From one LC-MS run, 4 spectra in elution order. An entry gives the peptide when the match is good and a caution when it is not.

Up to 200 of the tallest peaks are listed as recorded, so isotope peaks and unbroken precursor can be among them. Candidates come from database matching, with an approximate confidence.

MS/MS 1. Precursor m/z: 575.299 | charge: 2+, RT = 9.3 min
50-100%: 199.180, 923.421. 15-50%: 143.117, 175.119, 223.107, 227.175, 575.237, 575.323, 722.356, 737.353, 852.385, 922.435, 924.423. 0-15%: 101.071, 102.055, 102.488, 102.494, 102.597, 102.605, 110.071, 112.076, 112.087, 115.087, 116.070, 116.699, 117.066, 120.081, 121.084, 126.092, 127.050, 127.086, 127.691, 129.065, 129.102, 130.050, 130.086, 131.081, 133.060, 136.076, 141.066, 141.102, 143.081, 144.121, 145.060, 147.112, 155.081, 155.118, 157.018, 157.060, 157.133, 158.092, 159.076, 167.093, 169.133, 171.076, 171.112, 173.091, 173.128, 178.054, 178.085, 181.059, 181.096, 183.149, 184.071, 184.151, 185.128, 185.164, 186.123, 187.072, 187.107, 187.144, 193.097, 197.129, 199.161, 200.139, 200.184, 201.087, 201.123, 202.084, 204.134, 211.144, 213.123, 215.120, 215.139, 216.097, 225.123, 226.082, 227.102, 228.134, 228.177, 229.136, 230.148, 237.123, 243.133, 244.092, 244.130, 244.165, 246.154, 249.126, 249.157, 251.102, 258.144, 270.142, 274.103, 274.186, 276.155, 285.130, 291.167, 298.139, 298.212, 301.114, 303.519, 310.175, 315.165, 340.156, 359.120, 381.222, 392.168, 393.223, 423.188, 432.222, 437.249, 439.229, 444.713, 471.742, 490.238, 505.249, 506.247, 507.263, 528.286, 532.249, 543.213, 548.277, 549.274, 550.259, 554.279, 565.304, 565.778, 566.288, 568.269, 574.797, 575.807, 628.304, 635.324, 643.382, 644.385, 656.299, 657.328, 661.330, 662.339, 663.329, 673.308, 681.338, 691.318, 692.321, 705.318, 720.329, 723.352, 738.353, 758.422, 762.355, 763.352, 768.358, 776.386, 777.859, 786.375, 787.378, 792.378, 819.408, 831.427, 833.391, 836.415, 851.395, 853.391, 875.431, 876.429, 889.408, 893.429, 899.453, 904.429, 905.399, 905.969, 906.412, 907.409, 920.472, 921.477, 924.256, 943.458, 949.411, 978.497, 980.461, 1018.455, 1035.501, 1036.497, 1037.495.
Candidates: {"LIADD(cam)QYVR": "medium, 75%"}
Neutral mass: 1148.583 Da
Fragment matches: y1 +R (175.119), y2 +V (274.186), y3 +Y (437.249), y4 +Q (565.304), y5 +D(cam) (737.353), y6 +D (852.385), y7 +A (923.421), y8 +I (1036.497), b2 +LI (227.175), b3 +A (298.212), y1-NH3 (158.092), y4-NH3 (548.277), y5-NH3 (720.329), y7-H2O (905.399), a2 (199.180), prec-H2O²⁺ (566.288), int IA-CO (157.133), int AD-CO (159.076), int IA (185.128), int AD (187.072), int D(cam)Q (301.114), int ADD(cam) (359.120), immonium Q (101.071), immonium R-NH3 (112.087), immonium Y (136.076), a2 M+1 (200.184), b2 M+1 (228.177), y5 M+1 (738.353), y6 M+1 (853.391), y7 M+1 (924.423), y8 M+1 (1037.495)

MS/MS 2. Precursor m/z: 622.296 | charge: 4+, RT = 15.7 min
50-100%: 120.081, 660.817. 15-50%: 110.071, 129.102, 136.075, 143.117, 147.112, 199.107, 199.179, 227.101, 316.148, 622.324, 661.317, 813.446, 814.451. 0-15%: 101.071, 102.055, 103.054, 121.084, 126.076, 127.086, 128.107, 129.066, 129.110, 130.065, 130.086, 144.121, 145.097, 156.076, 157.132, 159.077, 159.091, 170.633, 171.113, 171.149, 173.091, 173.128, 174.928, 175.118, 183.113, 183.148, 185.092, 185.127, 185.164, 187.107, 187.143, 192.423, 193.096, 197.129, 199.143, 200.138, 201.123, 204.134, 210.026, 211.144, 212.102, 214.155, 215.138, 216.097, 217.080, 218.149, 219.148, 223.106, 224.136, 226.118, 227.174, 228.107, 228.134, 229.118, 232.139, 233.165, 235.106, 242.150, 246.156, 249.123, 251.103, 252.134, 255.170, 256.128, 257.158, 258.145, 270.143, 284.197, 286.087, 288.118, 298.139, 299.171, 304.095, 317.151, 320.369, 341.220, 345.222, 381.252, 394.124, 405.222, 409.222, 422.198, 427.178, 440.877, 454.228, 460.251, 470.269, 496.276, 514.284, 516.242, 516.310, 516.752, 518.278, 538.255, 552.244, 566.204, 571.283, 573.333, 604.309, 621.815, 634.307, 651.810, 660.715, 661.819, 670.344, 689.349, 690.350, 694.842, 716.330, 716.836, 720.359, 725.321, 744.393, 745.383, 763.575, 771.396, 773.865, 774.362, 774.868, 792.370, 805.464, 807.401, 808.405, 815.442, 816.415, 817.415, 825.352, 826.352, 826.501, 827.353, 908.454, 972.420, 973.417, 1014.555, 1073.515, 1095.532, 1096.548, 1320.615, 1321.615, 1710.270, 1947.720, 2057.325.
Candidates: {"ILTADYDFPEPEWTHVSEHAK isolated at M+1": "high, 99%"}
Chemical formula: C114H161N27O36
Species: Dictyostelium discoideum
Neutral mass: 2485.155 Da (M+1 peak)
Fragment matches: y1 +K (147.112), y2 +A (218.149), y5 +SEH (571.283), y6 +V (670.344), y7 +H (807.401), y8 +T (908.454), y11 +PEW (1320.615), y11²⁺ (660.817), y11³⁺ (440.877), y13²⁺ +PE (773.865), y13³⁺ (516.242), b2 +IL (227.174), b5 +TAD (514.284), b7 +YD (792.370), y1-H2O (129.102), y1-NH3 (130.086), y2-H2O (200.138), y2-NH3 (201.123), y11-H2O²⁺ (651.810), y12-H2O²⁺ (716.330), b4-H2O (381.252), b5-H2O (496.276), b7-H2O (774.362), a2 (199.179), int TA-CO (145.097), int TA (173.091), int VS (187.107), int LT-CO (187.143), int LT-H2O (197.129), int PE-CO (199.107), int LT (215.138), int SE (217.080), int PE (227.101), int TAD (288.118), int VSE-H2O (298.139), int VSE (316.148), int DYD (394.124), immonium E (102.055), immonium H (110.071), immonium F (120.081), immonium Y (136.075), immonium W (159.091), immonium F M+1 (121.084), int VSE M+1 (317.151), y11²⁺ M+1 (661.317), y11²⁺ M+2 (661.819), y12-H2O²⁺ M+1 (716.836), y7 M+1 (808.405), y11 M+1 (1321.615)

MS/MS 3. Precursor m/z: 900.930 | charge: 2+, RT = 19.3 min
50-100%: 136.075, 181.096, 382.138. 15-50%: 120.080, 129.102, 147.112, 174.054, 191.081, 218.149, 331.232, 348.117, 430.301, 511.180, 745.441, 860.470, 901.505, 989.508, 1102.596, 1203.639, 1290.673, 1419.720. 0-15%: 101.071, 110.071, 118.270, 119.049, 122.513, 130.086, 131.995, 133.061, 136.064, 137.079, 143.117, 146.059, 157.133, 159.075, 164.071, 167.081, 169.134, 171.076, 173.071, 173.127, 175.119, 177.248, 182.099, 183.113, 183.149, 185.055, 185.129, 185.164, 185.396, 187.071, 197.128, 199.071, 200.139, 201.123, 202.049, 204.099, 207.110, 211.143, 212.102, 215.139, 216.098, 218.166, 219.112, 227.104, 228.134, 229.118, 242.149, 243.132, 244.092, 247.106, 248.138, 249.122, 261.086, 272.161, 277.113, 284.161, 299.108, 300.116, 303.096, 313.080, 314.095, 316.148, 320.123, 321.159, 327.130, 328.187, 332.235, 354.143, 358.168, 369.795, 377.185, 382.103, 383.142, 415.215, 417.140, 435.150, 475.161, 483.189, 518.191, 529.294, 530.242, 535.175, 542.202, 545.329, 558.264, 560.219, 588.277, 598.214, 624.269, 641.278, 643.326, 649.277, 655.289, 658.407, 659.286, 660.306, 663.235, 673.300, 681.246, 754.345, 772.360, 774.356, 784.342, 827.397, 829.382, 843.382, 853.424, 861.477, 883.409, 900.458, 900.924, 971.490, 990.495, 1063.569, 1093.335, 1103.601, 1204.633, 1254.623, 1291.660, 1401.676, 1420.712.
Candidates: {"YW(diox)ESTLEDSLDVIAK": "fairly high, 90%"}
Chemical formula: C80H121N17O30
Species: Dictyostelium discoideum
Neutral mass: 1799.845 Da
Fragment matches: y1 +K (147.112), y2 +A (218.149), y3 +I (331.232), y4 +V (430.301), y5 +D (545.329), y6 +L (658.407), y7 +S (745.441), y8 +D (860.470), y9 +E (989.508), y10 +L (1102.596), y11 +T (1203.639), y12 +S (1290.673), y13 +E (1419.720), b2 +YW(diox) (382.138), b3 +E (511.180), b4 +S (598.214), y1-H2O (129.102), y1-NH3 (130.086), y2-H2O (200.139), y2-NH3 (201.123), y9-H2O (971.490), b5-H2O (681.246), a2 (354.143), a3 (483.189), prec²⁺ (900.924), int IA-CO (157.133), int IA (185.129), int TL-H2O (197.128), int TL (215.139), int LD (229.118), int LE (243.132), int DSL (316.148), int W(diox)E-CO (320.123), int LDV (328.187), int W(diox)E (348.117), int SLDV (415.215), int W(diox)ES-H2O (417.140), int W(diox)ES (435.150), immonium Y (136.075), immonium Y M+1 (137.079), y3 M+1 (332.235), b2 M+1 (383.142), y8 M+1 (861.477), y10 M+1 (1103.601), y11 M+1 (1204.633), y13 M+1 (1420.712)

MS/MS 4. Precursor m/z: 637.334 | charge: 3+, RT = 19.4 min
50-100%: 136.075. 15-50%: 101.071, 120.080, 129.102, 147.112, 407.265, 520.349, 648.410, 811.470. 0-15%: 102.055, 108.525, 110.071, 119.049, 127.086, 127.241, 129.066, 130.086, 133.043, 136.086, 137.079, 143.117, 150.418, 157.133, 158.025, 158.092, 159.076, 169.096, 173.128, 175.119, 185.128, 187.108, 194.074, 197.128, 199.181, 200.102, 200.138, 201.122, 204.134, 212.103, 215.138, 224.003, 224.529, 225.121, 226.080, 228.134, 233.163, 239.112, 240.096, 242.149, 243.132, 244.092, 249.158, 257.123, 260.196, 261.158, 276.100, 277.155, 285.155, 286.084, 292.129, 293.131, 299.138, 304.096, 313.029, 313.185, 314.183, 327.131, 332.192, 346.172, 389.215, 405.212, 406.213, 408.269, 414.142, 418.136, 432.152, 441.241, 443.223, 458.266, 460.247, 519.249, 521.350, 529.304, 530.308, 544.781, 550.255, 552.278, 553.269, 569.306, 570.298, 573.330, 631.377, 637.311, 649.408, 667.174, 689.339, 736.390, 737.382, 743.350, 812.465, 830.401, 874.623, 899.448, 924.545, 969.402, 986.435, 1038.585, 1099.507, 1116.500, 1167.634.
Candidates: none found
Neutral mass: 1908.980 Da

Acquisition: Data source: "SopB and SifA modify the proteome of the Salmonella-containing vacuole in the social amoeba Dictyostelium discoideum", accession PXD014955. Organisms in this study: Dictyostelium discoideum and Salmonella enterica subsp. enterica serovar Typhimurium str. 14028S. Experimental condition: fraction: gel slice 6. The sample was digested using trypsin. Which instrument and fragmentation? Q Exactive and HCD.